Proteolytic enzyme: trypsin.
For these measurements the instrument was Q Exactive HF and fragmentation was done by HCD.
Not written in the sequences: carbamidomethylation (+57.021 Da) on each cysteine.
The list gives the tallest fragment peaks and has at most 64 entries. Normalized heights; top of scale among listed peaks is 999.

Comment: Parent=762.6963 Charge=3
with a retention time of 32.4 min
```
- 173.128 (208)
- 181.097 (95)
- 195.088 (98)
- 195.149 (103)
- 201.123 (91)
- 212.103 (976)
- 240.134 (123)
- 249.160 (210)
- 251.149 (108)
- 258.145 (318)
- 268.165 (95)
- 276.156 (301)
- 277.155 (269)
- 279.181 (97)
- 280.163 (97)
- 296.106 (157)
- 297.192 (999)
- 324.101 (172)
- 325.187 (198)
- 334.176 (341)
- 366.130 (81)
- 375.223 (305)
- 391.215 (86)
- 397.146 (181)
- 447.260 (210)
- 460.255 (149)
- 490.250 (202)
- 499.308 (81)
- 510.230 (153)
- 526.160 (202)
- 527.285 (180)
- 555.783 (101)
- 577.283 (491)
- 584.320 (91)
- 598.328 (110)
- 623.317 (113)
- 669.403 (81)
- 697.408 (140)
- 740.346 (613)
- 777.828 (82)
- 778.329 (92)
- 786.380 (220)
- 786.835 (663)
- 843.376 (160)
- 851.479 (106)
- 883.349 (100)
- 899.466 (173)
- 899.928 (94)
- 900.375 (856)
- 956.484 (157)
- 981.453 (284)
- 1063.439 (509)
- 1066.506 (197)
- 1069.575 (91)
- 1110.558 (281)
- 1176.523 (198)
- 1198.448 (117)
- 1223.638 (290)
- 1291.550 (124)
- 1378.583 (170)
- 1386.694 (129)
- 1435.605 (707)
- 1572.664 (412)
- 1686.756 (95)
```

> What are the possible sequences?
GPGLYLIHGSDLYCYSDVEK 99%

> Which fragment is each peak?
297.19 is a_4; 212.10 is b_3; 900.38 is y_7; 1435.61 is y_12; 786.84 is y_13^2; 740.35 is y_6; 1063.44 is y_8; 577.28 is y_5; 1572.66 is y_13; 334.18 is internal GLY; 258.15 is y_2-18; 375.22 is y_3; 276.16 is y_2; 1223.64 is b_12; 981.45 is y_16^2; 1110.56 is b_11; 277.16 is internal LY; 249.16 is internal LY-28; 447.26 is internal GLYL; 526.16 is internal CYSD; 490.25 is y_4; 1176.52 is y_9; 325.19 is b_4; 1066.51 is y_18^2; 397.15 is internal HGSD; 324.10 is internal YC; 1378.58 is y_11; 843.38 is y_14^2; 296.11 is internal YC-28; 1386.69 is b_13; 1291.55 is y_10; 251.15 is internal IH; 851.48 is b_8; 555.78 is b_11^2; 883.35 is y_7-17; 195.09 is internal HG; 268.17 is internal PGL; 899.93 is y_15^2; 778.33 is y_13-17^2; 777.83 is y_13-18^2; 366.13 is internal YSD

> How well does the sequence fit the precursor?
The theoretical value, m/z 762.6964, yields a relative error of -0.2 ppm.

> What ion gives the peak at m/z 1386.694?
Ion: b_13. m/z: 1386.694. Corresponds to the first 13 residues (GPGLYLIHGSDLY), charge 1+.